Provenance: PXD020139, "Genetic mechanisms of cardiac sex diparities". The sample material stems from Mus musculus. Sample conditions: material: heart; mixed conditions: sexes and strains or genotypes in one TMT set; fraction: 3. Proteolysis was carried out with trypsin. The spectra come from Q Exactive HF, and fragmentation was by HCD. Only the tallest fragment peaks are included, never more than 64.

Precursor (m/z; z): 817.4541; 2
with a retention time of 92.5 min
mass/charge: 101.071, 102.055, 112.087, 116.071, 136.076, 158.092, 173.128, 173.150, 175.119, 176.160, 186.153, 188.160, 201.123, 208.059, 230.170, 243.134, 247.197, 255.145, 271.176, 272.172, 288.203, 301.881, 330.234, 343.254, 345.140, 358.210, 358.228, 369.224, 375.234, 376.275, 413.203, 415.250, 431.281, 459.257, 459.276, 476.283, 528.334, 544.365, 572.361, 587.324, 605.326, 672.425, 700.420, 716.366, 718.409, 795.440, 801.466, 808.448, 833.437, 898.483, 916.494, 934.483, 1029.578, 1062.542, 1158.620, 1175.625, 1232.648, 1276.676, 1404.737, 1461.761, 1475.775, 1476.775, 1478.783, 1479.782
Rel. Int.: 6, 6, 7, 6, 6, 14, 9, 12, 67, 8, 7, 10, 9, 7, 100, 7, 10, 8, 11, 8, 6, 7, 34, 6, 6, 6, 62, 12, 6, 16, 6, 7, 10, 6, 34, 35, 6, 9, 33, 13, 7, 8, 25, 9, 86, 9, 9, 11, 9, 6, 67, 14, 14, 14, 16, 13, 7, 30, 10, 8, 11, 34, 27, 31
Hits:
1. [TMT6plex]-QTLQTDLETSIR [0.99]
Modified residues: a TMT 6/10/11-plex tag on the N-terminus; Molecular formula: C66[13C]4H121N18[15N]O25; Taxon: Mus musculus
Annotation:
175.119 → y1
288.203 → y2
375.234 → y3
476.283 → y4
605.326 → y5
718.409 → y6
833.437 → y7
934.483 → y8
1062.542 → y9
1175.625 → y10
1276.676 → y11
358.228 → b1
459.276 → b2
572.361 → b3
700.420 → b4
801.466 → b5
916.494 → b6
1029.578 → b7
1158.620 → b8
158.092 → y1-NH3
271.176 → y2-NH3
358.210 → y3-NH3
459.257 → y4-NH3
898.483 → b6-H2O
330.234 → a1
431.281 → a2
544.365 → a3
672.425 → a4
808.448 → p-H2O++
173.128 → internal SI-CO
201.123 → internal SI
243.134 → internal LE
345.140 → internal QTD
101.071 → imm(Q)
102.055 → imm(E)
112.087 → imm(R-NH3)
230.170 → cleaved tag